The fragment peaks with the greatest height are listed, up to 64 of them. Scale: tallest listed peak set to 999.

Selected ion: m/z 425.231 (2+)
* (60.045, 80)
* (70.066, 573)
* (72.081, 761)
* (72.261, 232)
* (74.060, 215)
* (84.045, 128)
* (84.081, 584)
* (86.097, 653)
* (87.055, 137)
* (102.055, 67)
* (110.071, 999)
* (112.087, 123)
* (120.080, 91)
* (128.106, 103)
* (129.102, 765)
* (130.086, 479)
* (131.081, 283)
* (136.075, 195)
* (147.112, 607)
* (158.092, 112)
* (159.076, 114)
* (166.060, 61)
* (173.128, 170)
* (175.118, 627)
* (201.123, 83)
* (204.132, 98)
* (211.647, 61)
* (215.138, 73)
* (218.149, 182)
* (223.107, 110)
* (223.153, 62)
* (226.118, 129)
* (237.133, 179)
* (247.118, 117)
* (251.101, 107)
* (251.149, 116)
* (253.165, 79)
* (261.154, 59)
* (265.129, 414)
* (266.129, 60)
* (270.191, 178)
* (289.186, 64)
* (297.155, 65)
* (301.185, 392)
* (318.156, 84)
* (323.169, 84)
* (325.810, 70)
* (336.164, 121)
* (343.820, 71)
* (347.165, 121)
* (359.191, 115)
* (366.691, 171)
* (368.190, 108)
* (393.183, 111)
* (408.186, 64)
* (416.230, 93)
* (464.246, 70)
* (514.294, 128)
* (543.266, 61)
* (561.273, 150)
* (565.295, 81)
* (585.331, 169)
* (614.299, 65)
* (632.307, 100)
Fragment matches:
147.11: y(1)+ +K
218.15: y(2)+ +A
289.19: y(3)+ +A
514.29: y(6)+ +GPA
585.33: y(7)+ +A
265.13: b(2)+ +[Formyl]-VH
336.16: b(3)+ +A
393.18: b(4)+ +G
561.27: b(6)+ +PA
632.31: b(7)+ +A
129.10: y(1)-H2O+
130.09: y(1)-NH3+
201.12: y(2)-NH3+
247.12: b(2)-H2O+
318.16: b(3)-H2O+
543.27: b(6)-H2O+
614.30: b(7)-H2O+
237.13: a(2)+
416.23: precursor-H2O++
226.12: int AGP
297.16: int AGPA
70.07: imm. P
72.08: imm. V
84.08: imm. K-NH3
110.07: imm. H
Match: [Formyl]-VHAGPAAAK, fairly confident, 85%
Modifications: formylation on the N-terminus | Elemental formula: C37H60N12O11 | Calculated mass: 848.4505 Da | Backbone bonds with an ion: 6 of 8 | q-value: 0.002 | Residues whose order the peaks leave open: V1-H2, P5-A6

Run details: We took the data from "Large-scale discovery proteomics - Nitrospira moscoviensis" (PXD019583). Source organism: Nitrospira moscoviensis. The digest was prepared with trypsin. Measurements were performed with Q Exactive as the instrument.